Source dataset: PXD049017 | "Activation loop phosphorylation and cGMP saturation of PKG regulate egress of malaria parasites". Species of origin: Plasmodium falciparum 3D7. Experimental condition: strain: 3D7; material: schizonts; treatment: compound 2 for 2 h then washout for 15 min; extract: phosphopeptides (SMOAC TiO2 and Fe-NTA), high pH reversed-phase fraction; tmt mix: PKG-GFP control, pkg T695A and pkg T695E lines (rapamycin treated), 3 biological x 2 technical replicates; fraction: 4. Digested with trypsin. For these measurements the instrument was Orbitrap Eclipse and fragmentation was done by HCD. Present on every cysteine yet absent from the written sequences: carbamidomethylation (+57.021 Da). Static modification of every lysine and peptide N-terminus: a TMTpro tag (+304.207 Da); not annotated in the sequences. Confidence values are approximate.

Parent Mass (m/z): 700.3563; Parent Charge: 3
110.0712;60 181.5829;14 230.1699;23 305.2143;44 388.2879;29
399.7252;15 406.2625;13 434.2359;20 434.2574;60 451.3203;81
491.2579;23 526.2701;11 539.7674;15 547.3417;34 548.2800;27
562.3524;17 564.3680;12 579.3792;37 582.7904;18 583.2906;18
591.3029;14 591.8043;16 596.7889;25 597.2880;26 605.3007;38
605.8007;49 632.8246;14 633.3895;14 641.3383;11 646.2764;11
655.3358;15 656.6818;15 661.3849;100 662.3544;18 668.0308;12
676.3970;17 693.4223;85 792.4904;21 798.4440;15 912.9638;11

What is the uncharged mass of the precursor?
2098.047 Da, calculated as (m/z − 1.00728) × 3.

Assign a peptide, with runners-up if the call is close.
EINHS[+79.9663]NNNVNQK (99%)

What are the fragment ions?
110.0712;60 [Imm-H] 181.5829;14 [?] 230.1699;23 [?] 305.2143;44 [cleaved tag] 388.2879;29 [?]
399.7252;15 [b4++] 406.2625;13 [a1] 434.2359;20 [b5-H3PO4++] 434.2574;60 [b1] 451.3203;81 [y1]
491.2579;23 [b6-H3PO4++] 526.2701;11 [?] 539.7674;15 [?] 547.3417;34 [b2] 548.2800;27 [b7-H3PO4++]
562.3524;17 [y2-NH3] 564.3680;12 [?] 579.3792;37 [y2] 582.7904;18 [?] 583.2906;18 [?]
591.3029;14 [?] 591.8043;16 [?] 596.7889;25 [?] 597.2880;26 [?] 605.3007;38 [b8-H3PO4++]
605.8007;49 [b8-H3PO4++ 13C] 632.8246;14 [?] 633.3895;14 [a3] 641.3383;11 [?] 646.2764;11 [?]
655.3358;15 [?] 656.6818;15 [?] 661.3849;100 [b3] 662.3544;18 [?] 668.0308;12 [?]
676.3970;17 [y3-NH3] 693.4223;85 [y3] 792.4904;21 [y4] 798.4440;15 [b4] 912.9638;11 [?]

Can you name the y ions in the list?
y1, y2, y3 and y4.

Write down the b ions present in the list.
b1, b2, b3 and b4.